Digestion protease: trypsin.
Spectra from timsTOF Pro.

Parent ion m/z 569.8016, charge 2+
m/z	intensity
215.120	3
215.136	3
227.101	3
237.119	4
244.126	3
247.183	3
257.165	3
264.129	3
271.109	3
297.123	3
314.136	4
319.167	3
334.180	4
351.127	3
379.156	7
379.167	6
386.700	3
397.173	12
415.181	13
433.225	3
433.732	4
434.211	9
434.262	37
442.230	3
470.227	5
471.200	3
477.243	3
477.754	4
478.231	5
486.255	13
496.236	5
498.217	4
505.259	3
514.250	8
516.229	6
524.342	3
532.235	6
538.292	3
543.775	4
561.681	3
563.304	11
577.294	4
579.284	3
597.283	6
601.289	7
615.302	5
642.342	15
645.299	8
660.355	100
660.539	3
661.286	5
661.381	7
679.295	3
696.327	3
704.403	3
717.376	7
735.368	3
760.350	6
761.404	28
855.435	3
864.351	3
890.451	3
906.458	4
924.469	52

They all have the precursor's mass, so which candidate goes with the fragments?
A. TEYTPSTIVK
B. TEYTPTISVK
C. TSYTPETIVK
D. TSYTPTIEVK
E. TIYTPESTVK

Option E: TIYTPESTVK. Matched b and y ions per candidate: 1 for A, 0 for B, 1 for C, 0 for D and 6 for E.

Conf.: 99%
Peak identities: 434.262 = y4; 563.304 = y5; 660.355 = y6; 761.404 = y7; 924.469 = y8; 215.136 = b2; 642.342 = y6-H2O; 906.458 = y8-H2O; 227.101 = internal PE; 314.136 = internal PES; 415.181 = internal TPES; 514.250 = internal PESTV